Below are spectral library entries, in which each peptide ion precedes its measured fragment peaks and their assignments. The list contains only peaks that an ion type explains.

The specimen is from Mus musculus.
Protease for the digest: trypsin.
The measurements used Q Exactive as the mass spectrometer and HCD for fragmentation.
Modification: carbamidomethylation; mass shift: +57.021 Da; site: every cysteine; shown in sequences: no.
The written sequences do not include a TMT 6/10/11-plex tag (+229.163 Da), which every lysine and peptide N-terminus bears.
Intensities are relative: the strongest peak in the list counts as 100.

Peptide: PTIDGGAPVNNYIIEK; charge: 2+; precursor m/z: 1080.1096
136.076,4 [imm Y];
169.134,4 [int. PV-CO];
197.129,2 [int. PV];
230.171,100 [cleaved tag];
311.172,7 [int. PVN];
376.276,45 [y1+];
392.156,7 [int. NNY];
400.277,8 [a2+];
410.260,7 [b2-H2O+];
425.216,4 [int. PVNN];
428.271,18 [b2+];
505.319,15 [y2+];
513.361,9 [a3+];
523.346,4 [b3-H2O+];
541.358,4 [b3+];
618.403,26 [y3+];
656.383,52 [b4+];
713.403,8 [b5+];
731.485,8 [y4+];
742.429,4 [a6+];
770.425,20 [b6+];
813.467,14 [a7+];
841.462,30 [b7+];
1318.756,7 [y9+];
1503.848,3 [y12+]
Estimated confidence: 0.99

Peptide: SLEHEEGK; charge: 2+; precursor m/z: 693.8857
230.170,100 [cleaved tag];
317.203,49 [b1+];
430.287,29 [b2+];
433.298,48 [y2+];
531.335,17 [a3+];
559.329,57 [b3+];
562.335,35 [y3+];
691.383,25 [y4+];
696.389,24 [b4+];
828.442,31 [y5+]
Estimated confidence: 0.99

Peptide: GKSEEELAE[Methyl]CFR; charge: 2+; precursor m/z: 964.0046
120.081,18 [imm F];
158.093,8 [y1-NH3+];
175.119,62 [y1+];
230.171,100 [cleaved tag];
287.193,8 [b1+];
322.187,16 [y2+];
559.810,61 [b6++];
616.350,22 [b7++];
651.871,52 [b8++];
723.404,11 [b9++];
809.400,20 [y6+];
860.525,10 [b4+];
938.438,11 [y7+];
939.444,11 [y7+ isotope];
989.573,13 [b5+];
1118.613,30 [b6+];
1231.694,11 [b7+];
1302.737,18 [b8+]
Estimated confidence: 0.90

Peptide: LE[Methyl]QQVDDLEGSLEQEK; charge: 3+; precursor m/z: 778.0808
101.071,9 [imm Q];
102.055,8 [imm E];
173.128,12 [int. SL-CO];
183.113,6 [int. SL-H2O];
201.123,18 [int. SL];
215.139,9 [int. LE-CO];
230.170,45 [cleaved tag];
231.061,5 [int. DD];
243.134,21 [int. LE];
315.259,7 [a1+];
330.129,12 [int. VDD];
343.254,24 [b1+];
376.275,100 [y1+];
486.312,45 [b2+];
505.318,57 [y2+];
614.371,36 [b3+];
616.347,20 [y3-NH3+];
633.376,42 [y3+];
714.433,5 [a4+];
742.429,60 [b4+];
744.407,10 [y4-H2O+];
762.419,29 [y4+];
841.497,16 [b5+];
875.503,6 [y5+];
956.524,12 [b6+];
1019.557,6 [y7+];
1071.552,39 [b7+]
Estimated confidence: 0.90